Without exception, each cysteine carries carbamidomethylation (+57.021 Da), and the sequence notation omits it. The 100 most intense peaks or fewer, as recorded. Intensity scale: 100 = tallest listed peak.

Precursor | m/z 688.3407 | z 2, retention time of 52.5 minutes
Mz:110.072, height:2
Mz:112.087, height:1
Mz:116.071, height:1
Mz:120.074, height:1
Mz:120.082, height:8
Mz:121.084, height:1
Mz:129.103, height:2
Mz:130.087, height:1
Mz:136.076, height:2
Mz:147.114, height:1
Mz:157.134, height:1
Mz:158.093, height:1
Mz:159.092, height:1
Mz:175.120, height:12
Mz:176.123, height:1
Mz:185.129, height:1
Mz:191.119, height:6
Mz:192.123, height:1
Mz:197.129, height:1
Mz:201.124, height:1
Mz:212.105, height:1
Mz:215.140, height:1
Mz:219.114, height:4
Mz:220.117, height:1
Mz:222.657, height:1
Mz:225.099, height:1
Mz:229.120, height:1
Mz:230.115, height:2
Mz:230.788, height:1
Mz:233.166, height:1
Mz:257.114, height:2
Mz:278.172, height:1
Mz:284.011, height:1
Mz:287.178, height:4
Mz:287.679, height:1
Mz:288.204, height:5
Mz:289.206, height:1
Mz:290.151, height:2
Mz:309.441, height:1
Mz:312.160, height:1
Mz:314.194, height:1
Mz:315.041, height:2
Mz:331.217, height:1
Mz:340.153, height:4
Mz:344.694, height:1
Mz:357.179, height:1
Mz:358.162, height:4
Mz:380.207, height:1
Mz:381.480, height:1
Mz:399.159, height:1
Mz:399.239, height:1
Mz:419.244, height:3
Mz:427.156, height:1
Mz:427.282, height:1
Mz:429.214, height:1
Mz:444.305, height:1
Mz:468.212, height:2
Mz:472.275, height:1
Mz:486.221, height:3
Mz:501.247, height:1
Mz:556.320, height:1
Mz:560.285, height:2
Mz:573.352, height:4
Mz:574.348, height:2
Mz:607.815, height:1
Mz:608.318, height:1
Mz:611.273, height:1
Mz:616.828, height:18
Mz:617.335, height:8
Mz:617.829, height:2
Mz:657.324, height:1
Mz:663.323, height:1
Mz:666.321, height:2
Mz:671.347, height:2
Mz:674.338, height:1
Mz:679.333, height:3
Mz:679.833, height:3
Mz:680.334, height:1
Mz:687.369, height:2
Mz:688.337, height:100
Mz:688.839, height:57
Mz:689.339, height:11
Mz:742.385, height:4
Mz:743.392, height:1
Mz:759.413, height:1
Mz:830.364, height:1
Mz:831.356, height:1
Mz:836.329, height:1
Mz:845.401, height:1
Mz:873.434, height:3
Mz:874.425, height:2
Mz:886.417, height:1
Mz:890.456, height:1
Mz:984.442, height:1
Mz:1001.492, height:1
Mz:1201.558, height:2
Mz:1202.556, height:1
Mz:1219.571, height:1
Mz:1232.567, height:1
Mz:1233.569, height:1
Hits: {"[+42.0106]-DLSQMADELRR": 0.99}
Modifications: acetylation on the N-terminus
Molecular formula: C55H94N18O21S
Precursor error: +7.8 ppm
Intensity explained: 68%
Taxon: Homo sapiens
Explained peaks:
m/z 688.337: precursor++
m/z 688.839: precursor++ isotope
m/z 175.120: y1
m/z 689.339: precursor++ 2nd isotope
m/z 573.352: y4
m/z 742.385: y6-NH3
m/z 358.162: b3
m/z 340.153: b3-H2O
m/z 873.434: y7-NH3
m/z 679.333: precursor-H2O++
m/z 486.221: b4
m/z 679.833: precursor-H2O++ isotope
m/z 468.212: b4-H2O
m/z 1201.558: b10
m/z 671.347: y5-NH3
m/z 890.456: y7
m/z 444.305: y3
m/z 1001.492: y8-NH3
m/z 759.413: y6
m/z 501.247: y8-NH3++
m/z 743.392: y6-NH3 isotope
m/z 176.123: y1 isotope
m/z 112.087: R-NH3 immonium
m/z 1202.556: b10 isotope
m/z 680.334: precursor-H2O++ 2nd isotope
m/z 556.320: y4-NH3
m/z 344.694: y5++
m/z 158.093: y1-NH3
m/z 314.194: y2-NH3
m/z 380.207: y6++
m/z 331.217: y2
m/z 427.282: y3-NH3
m/z 399.239: int(ELR)

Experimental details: The sample was sourced from Homo sapiens. Digestion protease: trypsin. The fragments were produced by HCD.